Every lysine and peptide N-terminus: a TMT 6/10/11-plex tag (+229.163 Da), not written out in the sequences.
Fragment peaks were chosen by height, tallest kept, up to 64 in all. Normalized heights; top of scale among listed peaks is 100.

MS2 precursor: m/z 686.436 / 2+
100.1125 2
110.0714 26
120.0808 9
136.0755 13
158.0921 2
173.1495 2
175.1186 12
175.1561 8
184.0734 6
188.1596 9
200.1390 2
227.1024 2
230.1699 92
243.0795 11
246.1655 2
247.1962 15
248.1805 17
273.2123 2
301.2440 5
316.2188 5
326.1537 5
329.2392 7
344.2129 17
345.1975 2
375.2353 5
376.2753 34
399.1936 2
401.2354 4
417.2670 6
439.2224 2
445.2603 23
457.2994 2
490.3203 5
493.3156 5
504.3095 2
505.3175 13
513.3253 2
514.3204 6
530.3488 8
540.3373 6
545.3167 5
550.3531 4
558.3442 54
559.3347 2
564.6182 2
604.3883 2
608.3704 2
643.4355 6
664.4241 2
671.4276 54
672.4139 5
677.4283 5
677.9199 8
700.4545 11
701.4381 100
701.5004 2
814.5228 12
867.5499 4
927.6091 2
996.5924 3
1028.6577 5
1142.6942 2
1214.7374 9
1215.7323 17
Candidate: NTLIPVEK
Confidence in the match: firm
Modified residues: only the fixed ones | Molecular formula: C57[13C]8H112N12[15N]2O17 | Calculated mass: 1370.8539 Da | Explained intensity: 64% | Bonds covered: 7 of 7 | Protein: Heat shock 70 kDa protein (PF3D7_0831700, K7NTP5) | Location: 343-350 | Species: Plasmodium falciparum | Residues the ladder does not order: none
Annotated peaks: 376.2753 -> y1, 505.3175 -> y2, 604.3883 -> y3, 701.4381 -> y4, 814.5228 -> y5, 927.6091 -> y6, 1028.6577 -> y7, 344.2129 -> b1, 445.2603 -> b2, 558.3442 -> b3, 671.4276 -> b4, 867.5499 -> b6, 996.5924 -> b7, 540.3373 -> b3-H2O, 316.2188 -> a1, 417.2670 -> a2, 530.3488 -> a3, 643.4355 -> a4, 677.4283 -> p-H2O++, 677.9199 -> p-NH3++, 230.1699 -> cleaved tag

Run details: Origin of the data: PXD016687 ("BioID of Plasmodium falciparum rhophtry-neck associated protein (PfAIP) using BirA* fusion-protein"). Sampled organism(s): Plasmodium falciparum. The digest was prepared with trypsin.